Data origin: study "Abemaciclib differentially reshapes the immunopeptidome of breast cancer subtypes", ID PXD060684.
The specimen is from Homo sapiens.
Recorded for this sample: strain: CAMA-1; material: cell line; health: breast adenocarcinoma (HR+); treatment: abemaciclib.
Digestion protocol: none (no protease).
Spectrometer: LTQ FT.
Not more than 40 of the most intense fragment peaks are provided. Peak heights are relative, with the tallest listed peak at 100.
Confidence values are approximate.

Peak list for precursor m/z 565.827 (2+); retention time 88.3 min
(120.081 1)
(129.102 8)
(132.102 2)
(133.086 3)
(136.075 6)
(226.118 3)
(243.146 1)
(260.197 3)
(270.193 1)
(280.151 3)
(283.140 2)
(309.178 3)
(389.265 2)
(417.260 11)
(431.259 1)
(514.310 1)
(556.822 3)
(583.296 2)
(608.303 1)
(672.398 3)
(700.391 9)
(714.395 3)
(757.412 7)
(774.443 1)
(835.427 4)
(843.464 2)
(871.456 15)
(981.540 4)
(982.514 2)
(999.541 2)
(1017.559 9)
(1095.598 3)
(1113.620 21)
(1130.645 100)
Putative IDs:
#1 RLFPWGNKL, very strong
Calculated mass: 1129.6396 Da
Source protein: Formylglycine-generating enzyme (SUMF1, Q8NBK3)
Residues: 242-250
Taxon: Homo sapiens
Observed mass: 1129.639 Da
Stretches of unproven order: R1-L2
Annotation: 132.102 is y1+; 260.197 is y2+; 431.259 is y4+; 309.178 is y5++; 714.395 is y6+; 270.193 is b2+; 417.260 is b3+; 514.310 is b4+; 700.391 is b5+; 757.412 is b6+; 871.456 is b7+; 999.541 is b8+; 981.540 is b8-H2O+; 982.514 is b8-NH3+; 389.265 is a3+; 672.398 is a5+; 843.464 is a7+; 556.822 is parent-H2O++; 1130.645 is parent+; 583.296 is internal-PWGNK; 120.081 is immonium F